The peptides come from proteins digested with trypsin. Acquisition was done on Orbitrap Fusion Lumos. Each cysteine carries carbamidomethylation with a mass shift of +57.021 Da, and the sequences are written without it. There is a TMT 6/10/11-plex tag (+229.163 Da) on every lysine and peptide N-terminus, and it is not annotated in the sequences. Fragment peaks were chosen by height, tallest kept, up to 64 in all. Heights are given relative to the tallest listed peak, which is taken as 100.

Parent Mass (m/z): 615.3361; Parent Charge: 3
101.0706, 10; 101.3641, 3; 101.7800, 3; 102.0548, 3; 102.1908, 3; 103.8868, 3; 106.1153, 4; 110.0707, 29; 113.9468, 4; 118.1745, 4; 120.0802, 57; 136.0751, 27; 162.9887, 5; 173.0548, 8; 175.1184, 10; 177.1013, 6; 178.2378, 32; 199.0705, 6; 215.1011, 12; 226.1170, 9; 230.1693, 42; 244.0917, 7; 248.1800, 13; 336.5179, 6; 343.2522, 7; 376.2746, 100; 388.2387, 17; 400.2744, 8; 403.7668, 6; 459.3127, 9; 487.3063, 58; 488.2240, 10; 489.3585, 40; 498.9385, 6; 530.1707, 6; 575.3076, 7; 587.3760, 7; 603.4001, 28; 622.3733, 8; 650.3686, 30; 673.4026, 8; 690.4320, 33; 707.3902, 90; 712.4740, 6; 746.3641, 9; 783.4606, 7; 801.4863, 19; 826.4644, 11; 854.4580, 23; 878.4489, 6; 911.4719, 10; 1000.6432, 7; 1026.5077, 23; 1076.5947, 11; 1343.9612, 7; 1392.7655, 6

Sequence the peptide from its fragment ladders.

The uncharged mass of the precursor at m/z 615.3361 (3+) is 1842.986 Da.

For the y series, read from the C-terminus and start from water plus a proton (19.018):
y1 376.2746: +357.2568 = K(+229.16)
y2 489.3585: +113.0839 = L/I
y3 603.4001: +114.0416 = N
y4 690.4320: +87.0319 = S
Delta mass, final y ion to intact peptide (MH+): 1153.56 = an unresolved gap

b ladder from the N-terminus, baseline proton = 1.007:
b2 388.2387: +387.2314 = a gap (could be A + S, or G + T, after taking off the terminal +229.16, in either order)
b3 487.3063: +99.0676 = V
b4 650.3686: +163.0623 = Y
b5 707.3902: +57.0216 = G
b6 854.4580: +147.0678 = F
b7 911.4719: +57.0139 = G
b8 1026.5077: +115.0358 = D

The complement of y 690.4320 lies 128.06 from b 1026.5077: Q

So far the sequence reads [gap 387.2314]VYGFGDQSNLK, with masses in place of the unread parts. Mass does not tell L from I, so L stands for either.

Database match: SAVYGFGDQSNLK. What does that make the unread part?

- (tmt)-SA: calculated 387.232, observed 387.2314
Peptide mass: 1842.988 Da (calculated).

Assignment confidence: 99%
Annotation: y1 = 376.27, b5 = 707.39, b3 = 487.31, imm F = 120.08, cleaved tag = 230.17, y2 = 489.36, y4 = 690.43, b4 = 650.37, y3 = 603.40, imm Y = 136.08, b6 = 854.46, b8 = 1026.51, b2 = 388.24, a6 = 826.46, b7 = 911.47, imm Q = 101.07, a3 = 459.31, y4-NH3 = 673.40, int(GD) = 173.05, a4 = 622.37, int(DQ) = 244.09